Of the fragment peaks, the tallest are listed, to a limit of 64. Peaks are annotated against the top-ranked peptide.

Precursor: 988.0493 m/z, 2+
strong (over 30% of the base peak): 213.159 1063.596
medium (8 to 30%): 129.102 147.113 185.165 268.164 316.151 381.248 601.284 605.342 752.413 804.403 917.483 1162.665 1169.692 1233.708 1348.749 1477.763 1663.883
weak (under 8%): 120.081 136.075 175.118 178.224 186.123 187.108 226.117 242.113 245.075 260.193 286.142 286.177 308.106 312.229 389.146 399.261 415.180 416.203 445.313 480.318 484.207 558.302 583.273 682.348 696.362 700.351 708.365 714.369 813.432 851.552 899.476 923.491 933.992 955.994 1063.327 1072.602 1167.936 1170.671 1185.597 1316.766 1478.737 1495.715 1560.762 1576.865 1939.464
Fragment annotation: 120.081 [imm F] | 129.102 [y1-H2O] | 147.113 [y1] | 185.165 [a2] | 186.123 [int. GK] | 187.108 [int. VS] | 213.159 [b2] | 245.075 [int. ED] | 260.193 [y2] | 268.164 [int. AVP] | 286.142 [int. DAV] | 286.177 [int. VSV] | 308.106 [int. FC[Carbamidomethyl]] | 312.229 [b3] | 316.151 [int. SVE] | 381.248 [b4-H2O] | 399.261 [b4] | 415.180 [int. VEDA] | 445.313 [y4] | 480.318 [b5-H2O] | 605.342 [y5] | 752.413 [y6] | 813.432 [b8] | 1063.596 [y9] | 1162.665 [y10] | 1233.708 [y11] | 1348.749 [y12] | 1477.763 [y13] | 1576.865 [y14] | 1663.883 [y15]
Sequence: VIVSVEDAVPTIFC[Carbamidomethyl]GKIK
How sure: 99%
PTMs: carbamidomethylation on C14
Theoretical neutral mass: 1974.0860 Da
Mass error: -1.0 ppm
Matched intensity: 68%
Backbone bonds with an ion: 13 of 17
Stretches of unproven order: V1-I2, P10-I12, G15-K16

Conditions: The experiment used HCD for fragmentation. The sample consists of synthetic peptides.